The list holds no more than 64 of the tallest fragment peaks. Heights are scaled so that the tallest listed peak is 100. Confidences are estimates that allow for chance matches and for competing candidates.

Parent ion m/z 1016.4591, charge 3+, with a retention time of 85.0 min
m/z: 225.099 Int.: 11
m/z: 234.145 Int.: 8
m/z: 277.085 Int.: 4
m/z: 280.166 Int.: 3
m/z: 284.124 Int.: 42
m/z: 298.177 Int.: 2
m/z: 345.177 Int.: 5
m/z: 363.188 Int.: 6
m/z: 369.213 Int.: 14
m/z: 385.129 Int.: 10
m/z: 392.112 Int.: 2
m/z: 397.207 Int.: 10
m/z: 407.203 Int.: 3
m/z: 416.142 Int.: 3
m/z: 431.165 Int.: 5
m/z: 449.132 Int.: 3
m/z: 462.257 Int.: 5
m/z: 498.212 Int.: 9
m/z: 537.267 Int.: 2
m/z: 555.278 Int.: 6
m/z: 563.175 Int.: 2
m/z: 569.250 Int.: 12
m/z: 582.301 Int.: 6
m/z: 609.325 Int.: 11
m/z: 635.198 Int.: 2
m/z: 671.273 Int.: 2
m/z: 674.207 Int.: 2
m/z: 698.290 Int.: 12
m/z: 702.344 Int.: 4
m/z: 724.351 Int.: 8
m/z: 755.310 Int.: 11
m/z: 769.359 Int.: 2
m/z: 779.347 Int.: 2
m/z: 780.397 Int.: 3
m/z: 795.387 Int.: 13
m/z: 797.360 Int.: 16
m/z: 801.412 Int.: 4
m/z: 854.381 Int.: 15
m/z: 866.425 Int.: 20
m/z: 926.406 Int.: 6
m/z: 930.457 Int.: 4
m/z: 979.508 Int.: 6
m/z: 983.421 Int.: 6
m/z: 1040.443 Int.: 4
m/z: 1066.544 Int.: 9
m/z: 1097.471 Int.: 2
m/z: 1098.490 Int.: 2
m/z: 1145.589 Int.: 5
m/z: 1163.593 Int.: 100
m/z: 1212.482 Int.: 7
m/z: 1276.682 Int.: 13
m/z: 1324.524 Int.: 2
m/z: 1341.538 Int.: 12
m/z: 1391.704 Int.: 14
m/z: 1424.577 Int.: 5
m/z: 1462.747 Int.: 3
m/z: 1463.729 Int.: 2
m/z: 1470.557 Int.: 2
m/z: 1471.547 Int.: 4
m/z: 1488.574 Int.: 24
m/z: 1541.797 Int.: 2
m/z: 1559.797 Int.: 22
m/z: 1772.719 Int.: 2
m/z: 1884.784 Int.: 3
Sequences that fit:
* SHC[+57.0215]IAEVEND[+57.0215]EM[+15.9949]PADLPSLAADFVESK (0.35)
* SHC[+57.0215]IAEVE[+57.0215]NDEM[+15.9949]PADLPSLAADFVESK (0.30)
Measured neutral mass: 3046.355 Da
Annotation, assuming the first: 225.099 = b2+ | 234.145 = y2+ | 277.085 = internal EM[+15.9949] | 280.166 = internal LPS-H2O | 284.124 = internal PAD | 298.177 = internal LPS | 345.177 = y3-H2O+ | 363.188 = y3+ | 369.213 = internal PSLA | 385.129 = b3+ | 397.207 = internal PADL | 416.142 = internal END[+57.0215] | 449.132 = internal D[+57.0215]EM[+15.9949] | 462.257 = y4+ | 498.212 = b4+ | 555.278 = internal PSLAAD | 563.175 = internal ND[+57.0215]EM[+15.9949] | 569.250 = b5+ | 582.301 = y11++ | 609.325 = y5+ | 671.273 = b11++ | 698.290 = b6+ | 724.351 = y6+ | 779.347 = b7-H2O+ | 780.397 = y15++ | 795.387 = y7+ | 797.360 = b7+ | 866.425 = y8+ | 926.406 = b8+ | 979.508 = y9+ | 1040.443 = b9+ | 1066.544 = y10+ | 1145.589 = y11-H2O+ | 1163.593 = y11+ | 1276.682 = y12+ | 1341.538 = b11+ | 1391.704 = y13+ | 1424.577 = b12-CH4SO+ | 1462.747 = y14+ | 1470.557 = b12-H2O+ | 1471.547 = b12-NH3+ | 1488.574 = b12+ | 1541.797 = y15-H2O+ | 1559.797 = y15+ | 1884.784 = b16+

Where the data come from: Sample from Homo sapiens. Sample details: material: wound fluid; clinical group: fingertip amputation wound; treatment: silicone finger cap. Proteins were subjected to digestion with trypsin. Acquired on Q Exactive HF.